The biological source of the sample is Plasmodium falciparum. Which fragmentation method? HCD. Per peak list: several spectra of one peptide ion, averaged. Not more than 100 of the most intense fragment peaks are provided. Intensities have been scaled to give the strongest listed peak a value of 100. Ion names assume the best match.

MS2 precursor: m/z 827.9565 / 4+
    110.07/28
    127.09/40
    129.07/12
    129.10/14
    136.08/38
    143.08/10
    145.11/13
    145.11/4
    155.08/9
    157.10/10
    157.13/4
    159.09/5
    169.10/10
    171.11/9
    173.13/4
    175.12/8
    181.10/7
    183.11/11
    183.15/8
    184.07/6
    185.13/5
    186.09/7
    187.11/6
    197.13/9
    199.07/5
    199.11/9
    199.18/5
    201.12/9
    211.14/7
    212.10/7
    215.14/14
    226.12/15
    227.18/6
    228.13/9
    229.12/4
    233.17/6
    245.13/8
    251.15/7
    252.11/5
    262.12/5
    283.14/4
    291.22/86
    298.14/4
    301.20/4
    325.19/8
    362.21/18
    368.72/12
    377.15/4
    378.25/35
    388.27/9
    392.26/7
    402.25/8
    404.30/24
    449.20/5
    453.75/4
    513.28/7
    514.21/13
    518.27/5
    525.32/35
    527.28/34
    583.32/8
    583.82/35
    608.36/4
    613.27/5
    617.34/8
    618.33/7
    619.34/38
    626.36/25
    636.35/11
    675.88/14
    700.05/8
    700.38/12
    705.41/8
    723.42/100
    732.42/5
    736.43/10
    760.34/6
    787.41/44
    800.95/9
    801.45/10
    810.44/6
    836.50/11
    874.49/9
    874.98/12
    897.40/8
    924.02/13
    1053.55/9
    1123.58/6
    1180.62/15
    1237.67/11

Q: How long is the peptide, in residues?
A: Number of residues: 25.

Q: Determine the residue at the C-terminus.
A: K, that is, lysine.

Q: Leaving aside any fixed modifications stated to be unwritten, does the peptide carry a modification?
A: Yes, it bears an iTRAQ 4-plex tag on the N-terminus, an iTRAQ 4-plex tag on K1 and an iTRAQ 4-plex tag on K25.

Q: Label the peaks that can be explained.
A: y1 at 291.22; y2 at 378.25; y3 at 525.32; y4 at 626.36; y5 at 723.42; y5²⁺ at 362.21; y6 at 836.50; b4 at 736.43; b4²⁺ at 368.72; b7 at 1053.55; b7²⁺ at 527.28; b8²⁺ at 583.82; b9 at 1237.67; b9²⁺ at 619.34; b10²⁺ at 675.88; b11²⁺ at 732.42; b12²⁺ at 800.95; b13²⁺ at 874.49; b13³⁺ at 583.32; b14²⁺ at 924.02; b16³⁺ at 700.05; b18²⁺ at 1180.62; b18³⁺ at 787.41; y4-H2O at 608.36; y5-H2O at 705.41; b6-H2O²⁺ at 453.75; b7-H2O²⁺ at 518.27; int(LA-CO) at 157.13; int(PT-CO) at 171.11; int(PT-H2O) at 181.10; int(LP-CO) at 183.15; int(LA) at 185.13; int(PT) at 199.11; int(LL-CO) at 199.18; int(DI-CO) at 201.12; int(LP) at 211.14; int(LL) at 227.18; int(DI) at 229.12; int(LH) at 251.15; int(HN) at 252.11; int(NF) at 262.12; int(NFD) at 377.15; int(HNFD) at 514.21; H immonium at 110.07; cleaved tag at 145.11; b16³⁺+i at 700.38; b12²⁺+i at 801.45; b13²⁺+i at 874.98

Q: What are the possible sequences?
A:
1) [iTRAQ4plex]-K[iTRAQ4plex]FGDSTELALLHFVHNFDILPTFSK[iTRAQ4plex] [very strong]

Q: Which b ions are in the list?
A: b4, b7, b8, b9, b10, b11, b12, b13, b14, b16 and b18.

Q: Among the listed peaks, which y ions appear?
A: y1, y2, y3, y4, y5 and y6.

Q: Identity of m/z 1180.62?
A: m/z 1180.62 is labelled b18²⁺, which refers to the first 18 residues (KFGDSTELALLHFVHNFD), charge 2+.